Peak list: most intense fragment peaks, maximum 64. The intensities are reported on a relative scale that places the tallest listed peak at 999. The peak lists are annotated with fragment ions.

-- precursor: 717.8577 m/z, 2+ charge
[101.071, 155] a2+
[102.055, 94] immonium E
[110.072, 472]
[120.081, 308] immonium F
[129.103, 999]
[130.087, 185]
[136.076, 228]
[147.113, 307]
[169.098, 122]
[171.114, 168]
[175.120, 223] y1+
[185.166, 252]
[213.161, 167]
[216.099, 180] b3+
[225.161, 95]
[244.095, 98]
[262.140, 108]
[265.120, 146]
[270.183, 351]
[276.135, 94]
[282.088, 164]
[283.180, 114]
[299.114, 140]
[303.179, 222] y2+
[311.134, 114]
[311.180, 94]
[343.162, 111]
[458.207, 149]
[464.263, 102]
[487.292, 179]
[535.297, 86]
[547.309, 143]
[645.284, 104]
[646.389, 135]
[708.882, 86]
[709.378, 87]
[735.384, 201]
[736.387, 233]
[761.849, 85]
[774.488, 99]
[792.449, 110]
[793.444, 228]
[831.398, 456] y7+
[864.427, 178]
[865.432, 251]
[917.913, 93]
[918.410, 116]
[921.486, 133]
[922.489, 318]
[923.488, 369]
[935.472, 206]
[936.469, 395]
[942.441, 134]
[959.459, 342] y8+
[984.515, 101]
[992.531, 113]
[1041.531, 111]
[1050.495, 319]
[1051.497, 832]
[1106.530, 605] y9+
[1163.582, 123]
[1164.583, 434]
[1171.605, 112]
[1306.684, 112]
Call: GASIFQLGENDQR - firm
Mods: none; Elemental formula: C60H95N19O22; Monoisotopic mass: 1433.6899 Da; Precursor mass error: +7.6 ppm; Cleavages seen: 6 of 12; Source protein: Formate dehydrogenase, alpha subunit, selenocysteine-containing (fdnG-1, Q72EJ1); Organism: Nitratidesulfovibrio vulgaris; Residues whose order the peaks leave open: G1-S3, L7-D11

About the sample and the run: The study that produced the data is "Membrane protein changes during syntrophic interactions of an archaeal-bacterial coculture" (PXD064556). The study covers Nitratidesulfovibrio vulgaris str. Hildenborough and Methanococcus maripaludis S2. enzyme=trypsin. Data were collected with HCD fragmentation on Orbitrap Exploris 480.